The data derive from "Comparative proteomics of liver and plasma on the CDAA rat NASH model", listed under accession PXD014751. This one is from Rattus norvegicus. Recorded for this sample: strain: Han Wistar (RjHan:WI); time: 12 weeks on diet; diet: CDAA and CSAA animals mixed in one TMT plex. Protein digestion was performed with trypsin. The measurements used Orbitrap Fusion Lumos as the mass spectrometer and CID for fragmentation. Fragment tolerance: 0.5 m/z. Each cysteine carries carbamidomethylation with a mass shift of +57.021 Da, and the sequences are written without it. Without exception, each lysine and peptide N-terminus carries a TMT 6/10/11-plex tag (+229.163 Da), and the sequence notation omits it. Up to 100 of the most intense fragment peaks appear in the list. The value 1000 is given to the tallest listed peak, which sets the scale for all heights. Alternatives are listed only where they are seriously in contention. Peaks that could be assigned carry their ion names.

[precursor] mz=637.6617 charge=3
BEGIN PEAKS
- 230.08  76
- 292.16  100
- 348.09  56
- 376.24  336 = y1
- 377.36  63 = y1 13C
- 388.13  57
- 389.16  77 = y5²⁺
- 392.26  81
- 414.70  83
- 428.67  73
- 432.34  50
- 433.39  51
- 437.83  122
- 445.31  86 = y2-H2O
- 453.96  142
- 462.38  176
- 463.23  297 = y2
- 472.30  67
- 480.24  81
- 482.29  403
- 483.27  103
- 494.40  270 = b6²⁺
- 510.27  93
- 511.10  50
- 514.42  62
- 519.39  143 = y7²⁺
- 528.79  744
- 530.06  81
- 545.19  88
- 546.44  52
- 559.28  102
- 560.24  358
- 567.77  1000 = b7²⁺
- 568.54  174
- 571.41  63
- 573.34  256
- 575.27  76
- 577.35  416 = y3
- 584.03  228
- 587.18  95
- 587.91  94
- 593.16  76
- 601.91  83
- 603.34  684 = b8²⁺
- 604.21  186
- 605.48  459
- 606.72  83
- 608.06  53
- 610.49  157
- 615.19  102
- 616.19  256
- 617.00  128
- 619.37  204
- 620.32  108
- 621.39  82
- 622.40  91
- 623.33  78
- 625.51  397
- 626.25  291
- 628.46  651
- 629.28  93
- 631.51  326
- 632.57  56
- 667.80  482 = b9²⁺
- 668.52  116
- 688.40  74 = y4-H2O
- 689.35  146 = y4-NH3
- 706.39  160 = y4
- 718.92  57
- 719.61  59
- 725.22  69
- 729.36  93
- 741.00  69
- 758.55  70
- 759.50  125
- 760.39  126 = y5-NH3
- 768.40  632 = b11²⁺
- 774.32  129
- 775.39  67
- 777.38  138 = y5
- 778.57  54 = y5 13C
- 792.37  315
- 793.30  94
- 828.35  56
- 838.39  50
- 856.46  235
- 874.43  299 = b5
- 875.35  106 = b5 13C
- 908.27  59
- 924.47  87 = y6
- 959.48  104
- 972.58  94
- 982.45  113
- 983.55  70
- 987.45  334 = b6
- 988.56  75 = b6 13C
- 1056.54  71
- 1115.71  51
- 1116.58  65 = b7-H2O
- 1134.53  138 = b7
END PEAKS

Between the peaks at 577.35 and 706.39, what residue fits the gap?
Between the peaks lies a gap of 129.04, matching glutamate (E), for which the residue mass is 129.04.

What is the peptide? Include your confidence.
EQQCVIM(+15.99)AENSK (confidence 99%)

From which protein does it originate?
Plasminogen (Plg, Q01177), residues 70 to 81.

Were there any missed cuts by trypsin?
No, none.